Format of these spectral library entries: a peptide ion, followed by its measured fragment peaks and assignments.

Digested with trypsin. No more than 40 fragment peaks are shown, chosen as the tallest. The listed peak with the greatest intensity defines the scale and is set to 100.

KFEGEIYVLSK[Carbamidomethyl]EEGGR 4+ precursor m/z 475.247
136.08   100.00 [Imm-Y] / 141.10   9.16
147.11   12.41 / 167.06   4.02
169.10   4.14 / 177.10   10.12
185.16   10.63 [int VL-28] / 186.12   7.28
204.13   3.98 / 209.13   20.25
213.16   4.00 [int VL] / 235.14   17.83 [int YV-28]
237.12   7.65 / 239.09   9.34
249.12   4.34 [int FE-28] / 254.15   4.60
256.13   9.42 / 260.20   3.50
263.14   3.96 [int YV] / 277.12   4.53 [int FE]
289.16   8.69 [y3] / 291.16   10.15
295.10   3.72 / 310.18   7.64
369.12   8.20 / 418.20   14.99 [y4]
547.25   23.90 [y5] / 554.25   7.06
575.32   4.27 / 576.32   7.26
591.28   18.42 [b5] / 634.34   11.54
667.33   10.41 / 704.36   27.39 [b6]
732.36   9.43 [y6] / 747.42   9.50
761.39   4.20 / 819.40   26.95 [y7]
867.42   10.01 [b7] / 932.49   7.79 [y8]
Confidence: 90%